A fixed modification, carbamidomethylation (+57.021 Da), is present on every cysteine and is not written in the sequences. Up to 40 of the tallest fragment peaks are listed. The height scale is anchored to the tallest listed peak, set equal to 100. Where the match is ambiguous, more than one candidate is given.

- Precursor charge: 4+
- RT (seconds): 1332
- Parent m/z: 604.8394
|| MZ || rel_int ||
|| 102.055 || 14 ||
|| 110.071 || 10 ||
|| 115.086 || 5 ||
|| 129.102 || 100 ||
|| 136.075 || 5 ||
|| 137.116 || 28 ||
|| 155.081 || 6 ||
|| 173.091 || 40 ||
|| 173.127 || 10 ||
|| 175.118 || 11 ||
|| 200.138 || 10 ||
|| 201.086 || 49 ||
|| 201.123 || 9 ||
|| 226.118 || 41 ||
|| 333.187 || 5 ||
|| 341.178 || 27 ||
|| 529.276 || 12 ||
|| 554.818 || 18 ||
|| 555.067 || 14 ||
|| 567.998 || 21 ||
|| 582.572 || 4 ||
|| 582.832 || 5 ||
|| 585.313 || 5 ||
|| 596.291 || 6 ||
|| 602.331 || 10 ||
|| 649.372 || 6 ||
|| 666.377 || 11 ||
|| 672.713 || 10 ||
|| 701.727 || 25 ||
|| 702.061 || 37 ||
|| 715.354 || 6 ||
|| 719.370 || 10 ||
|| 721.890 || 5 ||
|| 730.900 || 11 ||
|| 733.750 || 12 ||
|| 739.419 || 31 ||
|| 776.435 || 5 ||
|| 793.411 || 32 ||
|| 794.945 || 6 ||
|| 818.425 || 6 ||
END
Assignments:
* 175.118 = y(1) +R
* 333.187 = y(3) +AS
* 719.370 = y(6) +EEK
* 818.425 = y(7) +V
* 602.331 = y(10)^2 +KEK
* 666.377 = y(11)^2 +K
* 730.900 = y(12)^2 +E
* 794.945 = y(13)^2 +K
* 567.998 = y(14)^3 +L
* 672.713 = y(17)^3 +AKD
* 701.727 = y(18)^3 +S
* 739.419 = y(19)^3 +L
* 554.818 = y(19)^4
* 201.086 = b(2) +AE
* 715.354 = b(7)
* 529.276 = y(9)-H2O^2
* 721.890 = y(12)-H2O^2
* 173.091 = a(2)
* 102.055 = imm E
* 555.067 = y(19)^4+i
* 702.061 = y(18)^3+i
Match: AELSAKDLKEKKEKVEEKASR
Posterior probability: 0.99
PTMs: none; Precursor mass error: -2.0 ppm; Share of listed intensity explained: 52%; From protein: Parathymosin (PTMS, P20962); Location: 10-30; Protein's organism: Homo sapiens

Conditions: Taxon: Homo sapiens. Sample conditions: material: cell lysate; method: SILAC, Q Exactive; silac pair: MCF-10A vs MCF-7. The peptide ions were fragmented by HCD.